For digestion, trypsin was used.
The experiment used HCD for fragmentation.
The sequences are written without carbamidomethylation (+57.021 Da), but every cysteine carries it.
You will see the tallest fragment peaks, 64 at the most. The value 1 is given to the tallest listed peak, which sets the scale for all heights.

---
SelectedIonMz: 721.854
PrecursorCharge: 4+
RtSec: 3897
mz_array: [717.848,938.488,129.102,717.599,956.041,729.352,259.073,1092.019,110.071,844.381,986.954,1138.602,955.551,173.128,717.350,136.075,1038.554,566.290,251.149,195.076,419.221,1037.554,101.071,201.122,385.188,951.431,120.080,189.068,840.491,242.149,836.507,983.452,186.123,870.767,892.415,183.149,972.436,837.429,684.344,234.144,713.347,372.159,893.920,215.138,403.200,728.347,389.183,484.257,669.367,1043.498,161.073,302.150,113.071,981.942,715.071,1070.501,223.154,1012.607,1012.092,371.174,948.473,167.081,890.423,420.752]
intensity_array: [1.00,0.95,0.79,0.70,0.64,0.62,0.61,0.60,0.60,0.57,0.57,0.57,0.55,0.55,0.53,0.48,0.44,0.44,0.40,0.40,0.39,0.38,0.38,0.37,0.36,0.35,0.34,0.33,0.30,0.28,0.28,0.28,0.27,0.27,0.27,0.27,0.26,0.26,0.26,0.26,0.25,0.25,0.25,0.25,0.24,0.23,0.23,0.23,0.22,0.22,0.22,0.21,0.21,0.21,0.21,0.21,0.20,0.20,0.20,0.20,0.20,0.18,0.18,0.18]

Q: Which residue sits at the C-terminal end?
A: Lysine (K)

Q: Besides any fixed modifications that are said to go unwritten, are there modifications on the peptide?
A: Yes (oxidation on M2).

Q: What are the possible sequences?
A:
1) QM[+15.9949]LQGKPLADTMRPDTLQDYFGQSK	99%

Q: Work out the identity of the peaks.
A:
* 101.071 = a1
* 120.080 = Imm-F
* 129.102 = y1-18
* 136.075 = Imm-Y
* 234.144 = y2
* 259.073 = b2-17
* 371.174 = b3-18
* 372.159 = b3-17
* 389.183 = b3
* 419.221 = y4
* 566.290 = y5
* 684.344 = b6-18
* 717.350 = precursor-18(4+)
* 717.599 = precursor-17(4+)
* 717.848 = precursor-17(4+) M+1
* 728.347 = y19(3+)
* 729.352 = y6
* 844.381 = y7
* 893.920 = y15(2+)
* 948.473 = b17-17(2+)
* 951.431 = y16(2+)
* 972.436 = y8
* 986.954 = y17(2+)
* 1043.498 = y18(2+)
* 1092.019 = y19(2+)

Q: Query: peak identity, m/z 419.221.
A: That peak, m/z 419.221, is y4: the last 4 residues (GQSK), charge 1+.

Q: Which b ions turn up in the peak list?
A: b3.

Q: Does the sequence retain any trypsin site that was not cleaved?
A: Missed sites: 0.

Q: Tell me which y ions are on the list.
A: y2, y4, y5, y6, y7, y8, y15, y16, y17, y18 and y19.